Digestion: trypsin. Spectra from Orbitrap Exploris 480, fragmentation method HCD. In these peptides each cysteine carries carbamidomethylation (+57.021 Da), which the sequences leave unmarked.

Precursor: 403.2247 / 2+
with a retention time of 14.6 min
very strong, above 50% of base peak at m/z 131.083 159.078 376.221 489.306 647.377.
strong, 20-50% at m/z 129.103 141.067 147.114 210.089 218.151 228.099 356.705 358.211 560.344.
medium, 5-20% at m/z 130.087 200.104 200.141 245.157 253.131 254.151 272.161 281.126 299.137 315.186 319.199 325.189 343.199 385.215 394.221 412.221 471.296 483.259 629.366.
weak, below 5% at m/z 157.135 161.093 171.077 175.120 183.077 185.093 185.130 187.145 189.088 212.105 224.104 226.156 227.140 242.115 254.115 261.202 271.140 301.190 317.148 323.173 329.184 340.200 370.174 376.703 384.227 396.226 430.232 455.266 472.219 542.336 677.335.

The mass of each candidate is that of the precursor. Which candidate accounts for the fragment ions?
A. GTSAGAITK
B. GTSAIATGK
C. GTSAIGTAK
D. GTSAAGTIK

C

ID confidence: confident, 99%
Identified fragments:
mz,ion
129.10,y1-H2O
130.09,y1-NH3
131.08,a2
141.07,b2-H2O
147.11,y1
157.14,int AI-CO
159.08,b2
161.09,int TS-CO
171.08,int TS-H2O
185.13,int AI
189.09,int TS
200.14,y2-H2O
218.15,y2
228.10,b3-H2O
245.16,y5^2+
272.16,y6-NH3^2+
299.14,b4-H2O
301.19,y3-H2O
315.19,y7-H2O^2+
317.15,b4
319.20,y3
329.18,int SAIG
343.20,int AIGT
358.21,y4-H2O
376.22,y4
394.22,parent-H2O^2+
412.22,b5-H2O
430.23,b5
471.30,y5-H2O
489.31,y5
542.34,y6-H2O
560.34,y6
629.37,y7-H2O
647.38,y7